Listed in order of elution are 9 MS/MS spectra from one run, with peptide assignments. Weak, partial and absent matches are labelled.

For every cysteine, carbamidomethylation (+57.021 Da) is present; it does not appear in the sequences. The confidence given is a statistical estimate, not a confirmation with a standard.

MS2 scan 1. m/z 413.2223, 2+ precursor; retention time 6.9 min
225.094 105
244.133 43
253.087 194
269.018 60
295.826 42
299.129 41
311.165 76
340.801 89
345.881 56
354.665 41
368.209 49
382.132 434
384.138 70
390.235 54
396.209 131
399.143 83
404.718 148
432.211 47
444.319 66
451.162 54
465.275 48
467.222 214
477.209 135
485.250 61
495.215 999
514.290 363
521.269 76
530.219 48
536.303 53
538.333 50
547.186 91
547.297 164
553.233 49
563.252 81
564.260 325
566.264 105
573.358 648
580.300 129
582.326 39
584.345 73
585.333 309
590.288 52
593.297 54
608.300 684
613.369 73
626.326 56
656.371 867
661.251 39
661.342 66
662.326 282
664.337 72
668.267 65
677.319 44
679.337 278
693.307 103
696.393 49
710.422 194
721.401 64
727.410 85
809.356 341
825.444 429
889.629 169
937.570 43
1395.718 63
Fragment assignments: no ion series assigned
Rank 1: not identified

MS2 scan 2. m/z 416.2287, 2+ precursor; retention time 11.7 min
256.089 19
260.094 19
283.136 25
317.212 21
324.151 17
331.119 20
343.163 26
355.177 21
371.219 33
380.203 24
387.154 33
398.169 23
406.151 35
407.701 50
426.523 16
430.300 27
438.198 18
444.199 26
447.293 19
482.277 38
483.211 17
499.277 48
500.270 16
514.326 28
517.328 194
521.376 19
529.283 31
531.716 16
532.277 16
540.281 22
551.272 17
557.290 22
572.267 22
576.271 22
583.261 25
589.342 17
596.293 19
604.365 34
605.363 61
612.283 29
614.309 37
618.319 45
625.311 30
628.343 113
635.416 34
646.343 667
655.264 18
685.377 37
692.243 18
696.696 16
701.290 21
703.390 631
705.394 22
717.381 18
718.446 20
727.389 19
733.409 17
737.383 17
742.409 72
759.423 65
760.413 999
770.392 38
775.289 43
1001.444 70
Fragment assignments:
| m/z | ion |
|---|---|
| 317.212 | y3 |
| 430.300 | y4 |
| 517.328 | y5 |
| 703.390 | y7 |
| 760.413 | y8 |
| 572.267 | b7 |
| 685.377 | y7-H2O |
| 742.409 | y8-H2O |
| 331.119 | int(GGES) |
Rank 1: AGGESLGIK
Chance of being right: 95%
Calculated mass: 830.4498 Da; Precursor mass error: -8.3 ppm; Matched intensity: 48%; From protein: Uncharacterized protein (PDIGIT_LOCUS13473, A0A9W4UP27); Taxon: Periconia digitata; Order not shown by the fragments: G3-E4, I8-K9

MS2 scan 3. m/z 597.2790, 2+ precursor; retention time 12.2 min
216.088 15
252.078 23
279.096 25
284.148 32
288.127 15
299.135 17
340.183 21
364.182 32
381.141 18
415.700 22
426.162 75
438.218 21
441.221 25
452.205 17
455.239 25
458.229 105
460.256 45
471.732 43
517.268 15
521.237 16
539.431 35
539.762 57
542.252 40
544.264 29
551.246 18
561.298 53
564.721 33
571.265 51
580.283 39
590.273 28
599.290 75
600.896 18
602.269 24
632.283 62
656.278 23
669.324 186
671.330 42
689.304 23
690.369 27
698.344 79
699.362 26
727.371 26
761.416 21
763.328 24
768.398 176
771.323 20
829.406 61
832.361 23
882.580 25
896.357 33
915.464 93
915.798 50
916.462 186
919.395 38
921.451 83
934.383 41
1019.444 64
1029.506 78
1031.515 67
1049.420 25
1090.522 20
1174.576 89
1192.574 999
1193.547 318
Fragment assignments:
| m/z | ion |
|---|---|
| 669.324 | y6 |
| 768.398 | y7 |
| 915.464 | y8 |
| 458.229 | y8^2+ |
| 539.762 | y9^2+ |
| 279.096 | b2 |
| 426.162 | b3 |
| 919.395 | b8 |
| 580.283 | y5-H2O |
| 1193.547 | precursor |
Rank 1: DYFVAHEGQK
Chance of being right: 80%
Competing matches: another sequence or form (prob. 20%)

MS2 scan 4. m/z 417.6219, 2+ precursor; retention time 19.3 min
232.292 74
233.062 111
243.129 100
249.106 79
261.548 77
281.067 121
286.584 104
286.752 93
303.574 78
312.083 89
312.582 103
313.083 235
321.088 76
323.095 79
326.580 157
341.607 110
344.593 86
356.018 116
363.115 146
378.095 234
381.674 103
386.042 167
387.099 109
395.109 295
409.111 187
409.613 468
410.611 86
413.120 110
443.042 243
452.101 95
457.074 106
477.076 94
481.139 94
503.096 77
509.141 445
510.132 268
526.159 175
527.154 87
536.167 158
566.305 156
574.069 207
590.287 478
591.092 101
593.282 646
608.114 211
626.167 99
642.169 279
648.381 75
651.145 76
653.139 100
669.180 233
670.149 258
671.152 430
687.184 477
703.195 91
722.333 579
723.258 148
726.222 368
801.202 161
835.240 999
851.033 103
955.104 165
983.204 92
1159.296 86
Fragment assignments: no ion series assigned
Rank 1: unassigned

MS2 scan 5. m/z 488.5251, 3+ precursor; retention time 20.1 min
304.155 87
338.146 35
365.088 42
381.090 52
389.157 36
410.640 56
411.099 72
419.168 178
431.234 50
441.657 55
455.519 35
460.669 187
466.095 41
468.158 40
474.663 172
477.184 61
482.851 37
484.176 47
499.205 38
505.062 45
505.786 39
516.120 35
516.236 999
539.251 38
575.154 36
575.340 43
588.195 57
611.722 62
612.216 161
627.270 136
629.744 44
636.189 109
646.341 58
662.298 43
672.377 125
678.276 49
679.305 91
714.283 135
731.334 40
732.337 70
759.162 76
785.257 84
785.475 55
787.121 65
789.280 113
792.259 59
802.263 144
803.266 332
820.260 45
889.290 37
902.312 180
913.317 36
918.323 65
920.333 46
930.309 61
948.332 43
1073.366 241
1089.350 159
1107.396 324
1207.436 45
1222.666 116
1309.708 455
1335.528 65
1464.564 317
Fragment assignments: no ion series assigned
Rank 1: unassigned

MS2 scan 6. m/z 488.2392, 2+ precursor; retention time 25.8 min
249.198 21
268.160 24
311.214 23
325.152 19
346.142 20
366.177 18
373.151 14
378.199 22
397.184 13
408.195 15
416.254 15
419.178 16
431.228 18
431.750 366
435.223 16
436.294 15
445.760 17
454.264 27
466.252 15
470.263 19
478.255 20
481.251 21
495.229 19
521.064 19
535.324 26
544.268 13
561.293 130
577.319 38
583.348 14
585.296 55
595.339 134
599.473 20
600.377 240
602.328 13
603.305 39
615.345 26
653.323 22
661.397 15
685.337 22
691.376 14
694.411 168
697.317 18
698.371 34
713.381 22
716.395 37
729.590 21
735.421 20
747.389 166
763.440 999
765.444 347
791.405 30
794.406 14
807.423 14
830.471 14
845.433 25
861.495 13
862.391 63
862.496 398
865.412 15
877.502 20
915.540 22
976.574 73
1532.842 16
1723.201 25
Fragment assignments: no ion series assigned
Rank 1: not identified

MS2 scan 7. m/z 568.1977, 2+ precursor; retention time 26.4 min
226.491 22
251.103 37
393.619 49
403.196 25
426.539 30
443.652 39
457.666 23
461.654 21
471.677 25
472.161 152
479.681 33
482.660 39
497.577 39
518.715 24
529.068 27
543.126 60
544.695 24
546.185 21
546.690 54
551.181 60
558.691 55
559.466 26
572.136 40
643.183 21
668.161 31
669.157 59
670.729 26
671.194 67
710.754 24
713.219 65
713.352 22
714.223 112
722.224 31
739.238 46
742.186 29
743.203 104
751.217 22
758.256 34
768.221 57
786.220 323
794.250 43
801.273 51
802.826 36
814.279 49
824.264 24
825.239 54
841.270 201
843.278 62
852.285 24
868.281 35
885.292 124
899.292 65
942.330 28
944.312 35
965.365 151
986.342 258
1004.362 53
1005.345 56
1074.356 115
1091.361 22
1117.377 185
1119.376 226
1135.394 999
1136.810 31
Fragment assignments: no ion series assigned
Rank 1: no peptide assigned

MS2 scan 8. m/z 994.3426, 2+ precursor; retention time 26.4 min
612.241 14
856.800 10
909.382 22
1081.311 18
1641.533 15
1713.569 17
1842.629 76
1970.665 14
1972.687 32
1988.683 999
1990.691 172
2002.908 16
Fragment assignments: no ion series assigned
Rank 1: none found

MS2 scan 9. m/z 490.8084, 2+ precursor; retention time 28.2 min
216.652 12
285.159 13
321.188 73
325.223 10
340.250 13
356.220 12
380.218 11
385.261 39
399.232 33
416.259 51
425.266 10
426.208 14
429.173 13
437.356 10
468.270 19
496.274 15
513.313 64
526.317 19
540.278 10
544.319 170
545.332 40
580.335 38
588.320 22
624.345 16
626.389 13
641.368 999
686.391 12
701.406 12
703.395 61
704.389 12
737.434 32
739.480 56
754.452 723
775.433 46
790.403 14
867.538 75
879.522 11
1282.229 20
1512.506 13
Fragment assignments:
| m/z | ion |
|---|---|
| 416.259 | y3 |
| 544.319 | y4 |
| 641.368 | y5 |
| 321.188 | y5^2+ |
| 754.452 | y6 |
| 867.538 | y7 |
| 399.232 | y3-NH3 |
| 624.345 | y5-NH3 |
Rank 1: IILPQLQR
Chance of being right: 98%
Calculated mass: 979.6179 Da; Precursor mass error: -15.9 ppm; Matched intensity: 76%; From protein: Glycosyltransferase family 28 N-terminal domain-containing protein (PDIGIT_LOCUS12945, A0A9W4UP68); Taxon: Periconia digitata; Order not shown by the fragments: L6-R8

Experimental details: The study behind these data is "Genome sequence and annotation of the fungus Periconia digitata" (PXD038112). Derived from Periconia digitata. Sample conditions: strain: Y3 (CNCM I-4278); material: mycelium. Proteins were proteolysed with trypsin. Analysis was carried out on timsTOF Pro.